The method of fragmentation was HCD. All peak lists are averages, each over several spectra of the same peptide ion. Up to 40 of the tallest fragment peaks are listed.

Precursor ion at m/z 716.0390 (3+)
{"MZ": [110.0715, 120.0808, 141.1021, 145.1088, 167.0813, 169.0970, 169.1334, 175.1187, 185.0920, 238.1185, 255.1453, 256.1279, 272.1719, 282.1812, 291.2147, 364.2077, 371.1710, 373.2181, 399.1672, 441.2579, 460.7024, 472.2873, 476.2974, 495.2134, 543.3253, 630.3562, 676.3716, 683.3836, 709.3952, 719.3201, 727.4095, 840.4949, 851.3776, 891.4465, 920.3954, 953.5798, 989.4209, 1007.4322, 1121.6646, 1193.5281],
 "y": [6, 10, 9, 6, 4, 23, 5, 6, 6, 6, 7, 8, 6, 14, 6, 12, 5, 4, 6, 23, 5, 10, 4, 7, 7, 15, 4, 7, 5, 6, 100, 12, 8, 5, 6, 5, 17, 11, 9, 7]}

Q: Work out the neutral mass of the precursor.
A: 2145.095 Da, the result of (m/z minus 1.00728) times 3.

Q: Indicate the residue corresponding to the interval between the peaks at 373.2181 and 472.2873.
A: gap=99.0692; residue=valine (V); residue mass=99.0684

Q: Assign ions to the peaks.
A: y1 175.1187 | y2 272.1719 | y3 373.2181 | y4 472.2873 | y5 543.3253 | y6 630.3562 | y7 727.4095 | y7(2+) 364.2077 | y8 840.4949 | y9 953.5798 | y11 1121.6646 | b6 851.3776 | b10 1193.5281 | y2-NH3 255.1453 | y7-H2O 709.3952 | b3-H3PO4 441.2579 | b5-H2O 719.3201 | b7-H2O 920.3954 | b8-H2O 1007.4322 | parent-H3PO4(3+) 683.3836 | int. PA-CO 141.1021 | int. SP-H2O 167.0813 | int. PA 169.0970 | int. SP 185.0920 | int. SPA-H2O 238.1185 | int. SPA 256.1279 | int. PAL 282.1812 | intact tag 145.1088

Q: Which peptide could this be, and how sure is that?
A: [+144.1021]-LNS[+79.9663]PTNSSPALLPSAVTPR
Confidence: 0.98

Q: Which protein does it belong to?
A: Regulator of cell cycle RGCC (Rgcc, Q9DBX1), residues 95 to 113.